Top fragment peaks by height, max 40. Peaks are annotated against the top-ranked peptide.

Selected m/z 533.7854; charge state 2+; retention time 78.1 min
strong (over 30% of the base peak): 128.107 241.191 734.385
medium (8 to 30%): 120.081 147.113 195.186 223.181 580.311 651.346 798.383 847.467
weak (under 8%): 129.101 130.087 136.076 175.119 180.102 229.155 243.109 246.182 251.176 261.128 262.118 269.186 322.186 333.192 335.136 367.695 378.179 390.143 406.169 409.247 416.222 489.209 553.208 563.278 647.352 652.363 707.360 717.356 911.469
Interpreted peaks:
* 147.113 = y1
* 246.182 = y2
* 409.247 = y3
* 580.311 = y5
* 651.346 = y6
* 798.383 = y7
* 911.469 = y8
* 269.186 = b2
* 416.222 = b3
* 129.101 = y1-H2O
* 130.087 = y1-NH3
* 229.155 = y2-NH3
* 563.278 = y5-NH3
* 734.385 = y7-CH4SO
* 847.467 = y8-CH4SO
* 251.176 = b2-H2O
* 128.107 = a1
* 241.191 = a2
* 243.109 = int(AGN)
* 261.128 = int(IM(ox))
* 335.136 = int(GNY)
* 390.143 = int(M(ox)AGN)
* 406.169 = int(AGNY)
* 136.076 = imm. Y
Likeliest peptide: (ac)-LIM(ox)AGNYVK
Match probability: 85%
Modifications: acetylation on the N-terminus and oxidation on M3 | Chemical formula: C48H79N11O14S | Calculated mass: 1065.5529 Da | Mass error: +3.2 ppm | Explained intensity: 75% | Cleavages seen: 7 of 8 | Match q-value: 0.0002 | Observed mass: 1065.556 Da

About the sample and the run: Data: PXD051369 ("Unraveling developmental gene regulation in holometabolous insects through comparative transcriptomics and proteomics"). Species sampled: Bombyx mori. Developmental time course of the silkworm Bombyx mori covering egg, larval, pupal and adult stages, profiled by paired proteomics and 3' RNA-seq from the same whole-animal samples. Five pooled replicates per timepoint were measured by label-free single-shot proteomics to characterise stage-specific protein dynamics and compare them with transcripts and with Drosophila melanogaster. Digestion: trypsin. Acquisition: HCD on Orbitrap Exploris 480.